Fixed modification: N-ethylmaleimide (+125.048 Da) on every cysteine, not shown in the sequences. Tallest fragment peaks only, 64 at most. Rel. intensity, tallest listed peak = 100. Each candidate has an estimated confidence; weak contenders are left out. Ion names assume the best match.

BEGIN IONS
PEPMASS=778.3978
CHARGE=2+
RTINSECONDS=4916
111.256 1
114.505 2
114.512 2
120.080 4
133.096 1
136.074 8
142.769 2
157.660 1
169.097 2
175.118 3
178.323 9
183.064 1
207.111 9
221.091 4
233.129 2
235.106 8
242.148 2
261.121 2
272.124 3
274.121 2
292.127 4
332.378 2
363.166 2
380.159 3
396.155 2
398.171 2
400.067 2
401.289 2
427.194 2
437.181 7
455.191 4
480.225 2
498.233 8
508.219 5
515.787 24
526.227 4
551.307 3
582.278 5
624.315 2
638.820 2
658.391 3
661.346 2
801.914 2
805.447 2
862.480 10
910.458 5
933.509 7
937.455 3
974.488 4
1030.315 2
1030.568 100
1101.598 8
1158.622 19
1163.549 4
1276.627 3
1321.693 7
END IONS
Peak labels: 175.118 y1, 401.289 y3, 658.391 y5, 805.447 y6, 862.480 y7, 933.509 y8, 1030.568 y9, 515.787 y9^2, 1101.598 y10, 551.307 y10^2, 1158.622 y11, 1321.693 y12, 661.346 y12^2, 235.106 b2, 398.171 b3, 455.191 b4, 526.227 b5, 380.159 b3-18, 437.181 b4-18, 508.219 b5-18, 207.111 a2, 427.194 a4, 498.233 a5, 169.097 AP internal, 221.091 YG internal, 242.148 QL internal, 292.127 YGA internal, 120.080 imm. F, 136.074 imm. Y
Leading candidate: SFYGAPAGFEQLLR, 99%
Formula: C73H106N18O20 | Theoretical neutral mass: 1554.7831 Da | Error: -1.3 ppm | Bond coverage: 10 of 13 | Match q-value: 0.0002 | Neutral mass: 1554.781 Da

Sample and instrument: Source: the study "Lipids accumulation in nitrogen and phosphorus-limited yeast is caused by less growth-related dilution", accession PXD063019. Species listed for the study: Yarrowia lipolytica and Rhodotorula toruloides. Sample conditions: strain: IFO0880; material: cells; method: label-free data-dependent acquisition, Orbitrap Fusion Lumos. Enzyme: trypsin. Method used for fragmentation: HCD.